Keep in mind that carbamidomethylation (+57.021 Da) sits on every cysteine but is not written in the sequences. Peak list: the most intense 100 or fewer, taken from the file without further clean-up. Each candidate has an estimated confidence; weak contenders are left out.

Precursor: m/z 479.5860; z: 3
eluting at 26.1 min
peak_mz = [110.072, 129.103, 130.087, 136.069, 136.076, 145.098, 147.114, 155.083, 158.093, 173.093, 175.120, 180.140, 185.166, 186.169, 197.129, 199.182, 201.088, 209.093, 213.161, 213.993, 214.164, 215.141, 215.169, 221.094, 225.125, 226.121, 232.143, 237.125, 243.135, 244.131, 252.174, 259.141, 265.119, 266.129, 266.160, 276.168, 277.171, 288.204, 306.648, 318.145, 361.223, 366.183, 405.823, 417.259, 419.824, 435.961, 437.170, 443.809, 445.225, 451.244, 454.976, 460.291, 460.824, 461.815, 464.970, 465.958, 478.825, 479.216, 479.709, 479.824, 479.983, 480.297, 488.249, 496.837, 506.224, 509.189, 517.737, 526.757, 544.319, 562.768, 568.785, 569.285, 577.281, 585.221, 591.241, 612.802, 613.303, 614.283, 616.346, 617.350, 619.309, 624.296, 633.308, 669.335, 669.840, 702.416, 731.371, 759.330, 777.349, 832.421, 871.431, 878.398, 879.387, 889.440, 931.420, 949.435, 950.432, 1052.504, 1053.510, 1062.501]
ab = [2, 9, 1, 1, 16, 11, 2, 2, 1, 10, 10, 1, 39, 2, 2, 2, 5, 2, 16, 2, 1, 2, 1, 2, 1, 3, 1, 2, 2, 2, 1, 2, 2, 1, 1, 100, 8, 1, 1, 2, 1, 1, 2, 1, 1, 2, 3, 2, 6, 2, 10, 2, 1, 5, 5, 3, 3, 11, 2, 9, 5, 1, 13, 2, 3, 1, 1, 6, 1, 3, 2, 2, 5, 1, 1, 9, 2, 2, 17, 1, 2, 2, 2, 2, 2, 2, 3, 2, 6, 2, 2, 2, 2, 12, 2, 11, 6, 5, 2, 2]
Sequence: VLATYGTDKPDTR (99%)
Modifications: none; Elemental formula: C62H101N17O22; Backbone bonds with an ion: 11 of 12; Source protein: Aspartate--tRNA ligase, mitochondrial (DARS2, Q6PI48); Protein's organism: Homo sapiens; Measured neutral mass: 1435.736 Da; Order taken from the database: P10-D11
Fragment assignments: 136.076 [Imm-Y], 145.098 [AT-CO internal], 155.083 [AT-H2O internal], 158.093 [y1-NH3], 173.093 [AT internal], 175.120 [y1], 185.166 [a2], 186.169 [a2 iso1], 213.161 [b2], 214.164 [b2 iso1], 221.094 [YG internal], 237.125 [TY-CO internal], 244.131 [DK internal], 259.141 [y2-NH3], 265.119 [TY internal], 276.168 [y2], 277.171 [y2 iso1], 437.170 [YGTD internal], 445.225 [y8++], 488.249 [y4], 526.757 [y9++], 577.281 [y10++], 612.802 [y11++], 613.303 [y11++ iso1], 616.346 [y5], 617.350 [y5 iso1], 669.335 [y12++], 669.840 [y12++ iso1], 731.371 [y6], 832.421 [y7], 871.431 [y8-H2O], 889.440 [y8], 1052.504 [y9], 1053.510 [y9 iso1]

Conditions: Sample source (organism): Homo sapiens. Peptide fragmentation: HCD.